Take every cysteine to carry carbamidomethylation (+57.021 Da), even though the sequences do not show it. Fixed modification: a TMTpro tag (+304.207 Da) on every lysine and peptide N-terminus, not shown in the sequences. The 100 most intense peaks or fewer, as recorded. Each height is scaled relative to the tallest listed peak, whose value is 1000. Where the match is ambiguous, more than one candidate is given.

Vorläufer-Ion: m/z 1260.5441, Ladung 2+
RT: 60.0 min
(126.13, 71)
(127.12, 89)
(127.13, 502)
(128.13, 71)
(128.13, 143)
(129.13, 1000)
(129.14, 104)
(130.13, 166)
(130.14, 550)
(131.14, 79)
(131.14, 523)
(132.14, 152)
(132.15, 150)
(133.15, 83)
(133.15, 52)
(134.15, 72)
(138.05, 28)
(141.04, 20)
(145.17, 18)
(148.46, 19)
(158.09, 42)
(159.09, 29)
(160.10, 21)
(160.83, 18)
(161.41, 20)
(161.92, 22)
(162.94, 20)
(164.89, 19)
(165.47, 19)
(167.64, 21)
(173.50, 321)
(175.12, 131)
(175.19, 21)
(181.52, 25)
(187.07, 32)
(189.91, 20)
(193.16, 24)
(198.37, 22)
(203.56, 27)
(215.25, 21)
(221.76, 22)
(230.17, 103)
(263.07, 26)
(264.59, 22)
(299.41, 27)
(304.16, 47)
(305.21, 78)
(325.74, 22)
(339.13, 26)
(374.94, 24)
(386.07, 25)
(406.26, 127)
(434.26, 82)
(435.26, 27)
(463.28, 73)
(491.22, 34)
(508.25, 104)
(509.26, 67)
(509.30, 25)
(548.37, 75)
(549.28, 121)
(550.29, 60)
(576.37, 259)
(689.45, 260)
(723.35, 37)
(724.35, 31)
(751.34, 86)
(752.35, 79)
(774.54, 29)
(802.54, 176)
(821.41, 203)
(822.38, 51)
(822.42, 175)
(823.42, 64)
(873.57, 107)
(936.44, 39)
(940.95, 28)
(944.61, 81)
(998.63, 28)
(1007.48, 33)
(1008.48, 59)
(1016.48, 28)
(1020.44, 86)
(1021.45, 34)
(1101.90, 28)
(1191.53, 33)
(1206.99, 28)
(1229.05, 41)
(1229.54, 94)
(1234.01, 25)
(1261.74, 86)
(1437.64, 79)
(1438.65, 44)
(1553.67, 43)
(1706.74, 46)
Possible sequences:
1) EDSDAM[+15.9949]DWNEADALEFGER: almost certain, 99%
Chemical formula: C99[13C]7H155N25[15N]2O42S | Theoretical neutral mass: 2519.0719 Da | Explained intensity: 67% | Source protein: Olfactory marker protein (Omp, P08523) | Species: Rattus norvegicus | Measured neutral mass: 2519.074 Da | Order taken from the database: S3-D4, M6-E10, A13-E15, F16-G17
Ion assignments: 175.12 (y1), 304.16 (y2), 508.25 (y4), 821.41 (y7), 936.44 (y8), 1007.48 (y9), 434.26 (b1), 549.28 (b2), 751.34 (b4), 822.38 (b5), 158.09 (y1-17), 491.22 (y4-17), 1020.44 (b7-64), 406.26 (a1), 723.35 (a4), 159.09 (immonium W), 305.21 (tag ion), 126.13 (reporter), 127.12 (reporter), 127.13 (reporter), 128.13 (reporter), 128.13 (reporter), 129.13 (reporter), 129.14 (reporter), 130.13 (reporter), 130.14 (reporter), 131.14 (reporter), 131.14 (reporter), 132.14 (reporter), 132.15 (reporter), 133.15 (reporter), 133.15 (reporter), 134.15 (reporter), 435.26 (b1 iso1), 509.26 (y4 iso1), 550.29 (b2 iso1), 724.35 (a4 iso1), 752.35 (b4 iso1), 822.42 (y7 iso1), 823.42 (y7 iso2), 1021.45 (b7-64 iso1)

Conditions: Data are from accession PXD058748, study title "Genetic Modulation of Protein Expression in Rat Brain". Organism: Rattus norvegicus. Digestion protease: trypsin. MS/MS on Orbitrap Fusion, fragmentation by HCD.